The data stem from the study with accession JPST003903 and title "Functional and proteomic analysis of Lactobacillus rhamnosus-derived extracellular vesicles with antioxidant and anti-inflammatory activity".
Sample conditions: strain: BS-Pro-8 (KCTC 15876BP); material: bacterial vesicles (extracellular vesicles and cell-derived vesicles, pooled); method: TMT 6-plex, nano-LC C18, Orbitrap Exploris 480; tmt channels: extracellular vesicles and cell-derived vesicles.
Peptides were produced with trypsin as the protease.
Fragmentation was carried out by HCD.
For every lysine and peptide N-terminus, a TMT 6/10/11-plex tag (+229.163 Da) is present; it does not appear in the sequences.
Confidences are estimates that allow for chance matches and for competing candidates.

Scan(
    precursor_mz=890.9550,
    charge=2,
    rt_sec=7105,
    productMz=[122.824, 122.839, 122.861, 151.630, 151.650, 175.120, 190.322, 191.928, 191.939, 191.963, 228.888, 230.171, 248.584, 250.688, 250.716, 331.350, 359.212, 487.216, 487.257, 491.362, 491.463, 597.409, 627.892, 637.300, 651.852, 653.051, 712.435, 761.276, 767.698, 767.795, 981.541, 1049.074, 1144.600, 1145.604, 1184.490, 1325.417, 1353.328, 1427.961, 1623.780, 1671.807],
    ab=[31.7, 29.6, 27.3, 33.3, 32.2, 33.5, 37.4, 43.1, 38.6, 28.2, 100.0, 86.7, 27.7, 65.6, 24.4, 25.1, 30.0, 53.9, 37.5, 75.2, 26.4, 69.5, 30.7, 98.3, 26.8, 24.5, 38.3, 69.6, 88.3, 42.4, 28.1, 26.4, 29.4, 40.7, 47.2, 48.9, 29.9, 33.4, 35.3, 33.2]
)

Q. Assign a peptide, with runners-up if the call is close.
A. EYDYPGDDIPVLR (confidence 99%)

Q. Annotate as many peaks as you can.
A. y1 (175.120), cleaved tag (230.171), b1 (359.212), y5 (597.409), b3 (637.300), y6 (712.435), y9 (981.541), y10 (1144.600), y10 isotope (1145.604), b8 (1184.490)